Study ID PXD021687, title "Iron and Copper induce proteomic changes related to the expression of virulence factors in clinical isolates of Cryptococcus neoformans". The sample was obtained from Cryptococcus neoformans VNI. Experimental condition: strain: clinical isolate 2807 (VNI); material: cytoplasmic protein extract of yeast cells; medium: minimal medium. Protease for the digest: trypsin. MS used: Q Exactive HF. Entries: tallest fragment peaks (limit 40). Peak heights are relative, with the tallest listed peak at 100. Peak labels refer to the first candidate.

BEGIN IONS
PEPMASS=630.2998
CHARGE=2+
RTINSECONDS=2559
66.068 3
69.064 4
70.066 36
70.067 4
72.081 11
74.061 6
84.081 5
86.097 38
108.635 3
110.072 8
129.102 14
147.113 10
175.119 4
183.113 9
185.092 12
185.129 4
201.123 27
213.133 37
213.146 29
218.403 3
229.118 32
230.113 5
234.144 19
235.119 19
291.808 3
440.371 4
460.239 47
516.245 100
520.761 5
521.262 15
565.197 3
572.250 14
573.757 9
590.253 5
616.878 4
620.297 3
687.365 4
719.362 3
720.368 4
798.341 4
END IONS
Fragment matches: y(1) at 147.113, y(2) at 234.144, y(4) at 460.239, y(6) at 687.365, y(9)^2 at 516.245, y(10)^2 at 573.757, b(2) at 229.118, y(1)-H2O at 129.102, a(2) at 201.123, internal PS at 185.092, internal PSC(+57.02)NI at 572.250, immonium P at 70.066, immonium K-NH3 at 84.081, immonium L/I at 86.097
Proposed sequence: LDPSC(+57.02)NIPESK
Match confidence: 99%
Mods: carbamidomethylation on C5; Formula: C52H86N14O20S; Mass error: -1.0 ppm; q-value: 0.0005; Protein match: AMP-binding protein (CNAG_06433, J9VYY9)